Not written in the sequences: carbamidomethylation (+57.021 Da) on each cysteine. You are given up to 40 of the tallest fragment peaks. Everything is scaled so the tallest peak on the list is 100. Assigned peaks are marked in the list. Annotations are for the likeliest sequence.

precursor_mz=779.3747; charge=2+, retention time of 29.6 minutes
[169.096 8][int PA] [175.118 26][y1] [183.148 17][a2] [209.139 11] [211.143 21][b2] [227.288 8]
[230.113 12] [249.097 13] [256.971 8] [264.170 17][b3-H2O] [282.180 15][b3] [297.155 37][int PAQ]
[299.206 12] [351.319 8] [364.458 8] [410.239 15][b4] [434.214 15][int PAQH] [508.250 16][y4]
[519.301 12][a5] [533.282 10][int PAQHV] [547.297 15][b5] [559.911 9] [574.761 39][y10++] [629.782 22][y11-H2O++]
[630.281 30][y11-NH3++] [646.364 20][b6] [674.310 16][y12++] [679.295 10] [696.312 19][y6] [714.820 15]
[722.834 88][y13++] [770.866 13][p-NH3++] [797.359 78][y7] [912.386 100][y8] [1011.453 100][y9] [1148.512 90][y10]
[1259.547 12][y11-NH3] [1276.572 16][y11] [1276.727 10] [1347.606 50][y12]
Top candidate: LPAQHVDTGMGFER (confident, 99%)
PTMs: none
Molecular formula: C67H104N20O21S
Bonds covered: 10 of 13
From protein: Alanine--tRNA ligase (alaS, A5FIP9)
Protein positions: 228-241
Organism: Flavobacterium johnsoniae

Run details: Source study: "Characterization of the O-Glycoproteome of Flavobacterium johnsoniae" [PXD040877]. Species sampled: Flavobacterium johnsoniae UW101. Sample details: strain: UW101; extract: SDS-PAGE gel bands, trypsin digest. Proteolytic enzyme: trypsin. Measurements were performed with Orbitrap Fusion Lumos as the instrument.